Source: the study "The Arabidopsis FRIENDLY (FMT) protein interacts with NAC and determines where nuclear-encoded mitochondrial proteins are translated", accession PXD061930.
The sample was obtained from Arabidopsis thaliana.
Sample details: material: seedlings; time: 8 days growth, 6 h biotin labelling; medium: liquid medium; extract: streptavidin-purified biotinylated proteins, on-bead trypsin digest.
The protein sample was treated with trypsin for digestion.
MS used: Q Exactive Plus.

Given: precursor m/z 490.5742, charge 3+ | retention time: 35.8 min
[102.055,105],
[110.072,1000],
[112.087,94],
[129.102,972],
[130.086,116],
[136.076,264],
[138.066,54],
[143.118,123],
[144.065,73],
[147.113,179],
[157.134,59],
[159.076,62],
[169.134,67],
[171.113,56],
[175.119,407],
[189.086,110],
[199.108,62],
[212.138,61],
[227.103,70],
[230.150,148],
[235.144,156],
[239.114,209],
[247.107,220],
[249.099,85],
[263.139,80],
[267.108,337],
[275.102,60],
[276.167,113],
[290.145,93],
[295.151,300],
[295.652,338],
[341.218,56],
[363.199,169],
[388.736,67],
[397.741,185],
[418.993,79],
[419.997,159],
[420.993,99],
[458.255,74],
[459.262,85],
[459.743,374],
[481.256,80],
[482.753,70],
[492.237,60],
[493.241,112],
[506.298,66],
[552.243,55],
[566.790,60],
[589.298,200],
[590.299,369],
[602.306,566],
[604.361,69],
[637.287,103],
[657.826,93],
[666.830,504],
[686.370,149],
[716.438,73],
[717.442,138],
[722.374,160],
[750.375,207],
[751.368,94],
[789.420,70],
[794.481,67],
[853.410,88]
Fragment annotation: 102.055 imm E, 110.072 imm H, 112.087 imm R-17, 175.119 y(1), 239.114 a(2), 249.099 b(2)-18, 267.108 b(2), 459.743 y(8)^2, 552.243 b(5), 566.790 y(10)^2, 602.306 y(11)^2, 657.826 y(12)-18^2, 666.830 y(12)^2
Peptide candidates:
  HEAVDSSGENIRR, 0.90
Chemical formula: C58H96N22O23
Theoretical neutral mass: 1468.7019 Da
Cleavages seen: 5 of 12
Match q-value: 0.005
Measured neutral mass: 1468.701 Da